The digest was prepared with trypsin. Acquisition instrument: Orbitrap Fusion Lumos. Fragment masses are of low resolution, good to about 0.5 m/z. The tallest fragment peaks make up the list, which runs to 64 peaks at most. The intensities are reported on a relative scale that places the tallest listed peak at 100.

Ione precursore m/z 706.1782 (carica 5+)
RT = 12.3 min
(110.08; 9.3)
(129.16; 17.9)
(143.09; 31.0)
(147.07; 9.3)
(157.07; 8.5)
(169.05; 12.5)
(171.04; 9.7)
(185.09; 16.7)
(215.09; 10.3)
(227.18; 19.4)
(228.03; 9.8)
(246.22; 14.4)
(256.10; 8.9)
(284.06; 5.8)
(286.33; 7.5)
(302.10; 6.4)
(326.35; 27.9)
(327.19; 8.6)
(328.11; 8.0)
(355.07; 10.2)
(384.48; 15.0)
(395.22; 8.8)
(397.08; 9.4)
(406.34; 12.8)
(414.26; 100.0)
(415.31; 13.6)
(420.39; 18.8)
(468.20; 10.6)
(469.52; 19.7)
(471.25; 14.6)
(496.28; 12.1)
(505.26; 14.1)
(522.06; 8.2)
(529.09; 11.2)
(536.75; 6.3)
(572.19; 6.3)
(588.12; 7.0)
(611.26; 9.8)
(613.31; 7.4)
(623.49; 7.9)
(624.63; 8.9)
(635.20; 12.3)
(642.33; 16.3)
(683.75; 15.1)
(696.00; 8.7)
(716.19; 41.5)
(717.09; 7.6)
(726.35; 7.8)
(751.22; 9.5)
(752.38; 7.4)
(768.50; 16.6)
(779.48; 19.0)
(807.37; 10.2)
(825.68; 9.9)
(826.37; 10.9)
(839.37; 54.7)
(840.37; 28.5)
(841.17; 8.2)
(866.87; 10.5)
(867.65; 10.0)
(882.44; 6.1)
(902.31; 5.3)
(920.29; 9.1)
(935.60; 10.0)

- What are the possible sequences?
  - SPSAKPSLAVAVDSAPEVAVKEDLETGVHLDPAVK | 99%

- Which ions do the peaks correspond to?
  147.07 y1, 246.22 y2, 414.26 y4, 642.33 y6, 779.48 y7, 935.60 y9, 716.19 y20+++, 185.09 b2, 471.25 b5, 768.50 b8, 839.37 b9, 420.39 b9++, 505.26 b11++, 157.07 a2, 110.08 imm H, 415.31 y4 iso1, 840.37 b9 iso1

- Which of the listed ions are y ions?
  y1, y2, y4, y6, y7, y9 and y20.